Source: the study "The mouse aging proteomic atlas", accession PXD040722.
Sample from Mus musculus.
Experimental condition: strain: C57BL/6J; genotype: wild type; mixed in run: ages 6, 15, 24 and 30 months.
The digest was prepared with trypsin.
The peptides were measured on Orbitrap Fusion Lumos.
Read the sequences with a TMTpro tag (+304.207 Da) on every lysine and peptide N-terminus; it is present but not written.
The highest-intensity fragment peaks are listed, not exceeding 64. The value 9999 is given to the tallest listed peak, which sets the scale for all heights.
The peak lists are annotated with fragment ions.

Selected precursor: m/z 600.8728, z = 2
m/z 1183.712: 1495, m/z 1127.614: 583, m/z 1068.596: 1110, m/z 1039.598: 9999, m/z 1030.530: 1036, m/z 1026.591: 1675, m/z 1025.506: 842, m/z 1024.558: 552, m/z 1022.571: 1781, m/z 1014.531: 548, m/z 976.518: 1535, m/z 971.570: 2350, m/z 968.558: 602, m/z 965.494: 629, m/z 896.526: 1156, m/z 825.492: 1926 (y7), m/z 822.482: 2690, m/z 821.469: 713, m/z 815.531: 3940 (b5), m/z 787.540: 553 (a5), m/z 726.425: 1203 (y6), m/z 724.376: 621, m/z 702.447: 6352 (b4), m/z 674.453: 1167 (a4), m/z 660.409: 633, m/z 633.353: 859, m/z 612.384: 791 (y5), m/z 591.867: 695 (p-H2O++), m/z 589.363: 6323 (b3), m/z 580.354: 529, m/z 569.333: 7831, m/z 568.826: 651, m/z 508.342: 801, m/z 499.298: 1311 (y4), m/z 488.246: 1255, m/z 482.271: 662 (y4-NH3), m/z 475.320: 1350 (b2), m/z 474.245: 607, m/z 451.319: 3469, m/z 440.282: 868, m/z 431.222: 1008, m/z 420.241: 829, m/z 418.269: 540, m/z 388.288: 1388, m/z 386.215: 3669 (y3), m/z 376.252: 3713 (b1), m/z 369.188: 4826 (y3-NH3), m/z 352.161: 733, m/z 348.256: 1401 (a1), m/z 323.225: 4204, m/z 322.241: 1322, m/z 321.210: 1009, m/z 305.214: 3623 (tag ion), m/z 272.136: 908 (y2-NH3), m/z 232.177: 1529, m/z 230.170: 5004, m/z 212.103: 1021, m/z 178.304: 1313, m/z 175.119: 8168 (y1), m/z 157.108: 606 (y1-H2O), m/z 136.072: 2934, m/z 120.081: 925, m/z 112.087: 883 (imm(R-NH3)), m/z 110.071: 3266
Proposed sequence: AVNILPNR
Probability correct: 0.99
Modified residues: only the fixed ones | Calculated monoisotopic mass: 1199.7311 Da | Precursor mass error: -0.0 ppm | Share of listed intensity explained: 42% | Bond coverage: 6 of 7 | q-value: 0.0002 | Protein's organism: Mus musculus | Residues whose order the peaks leave open: P6-N7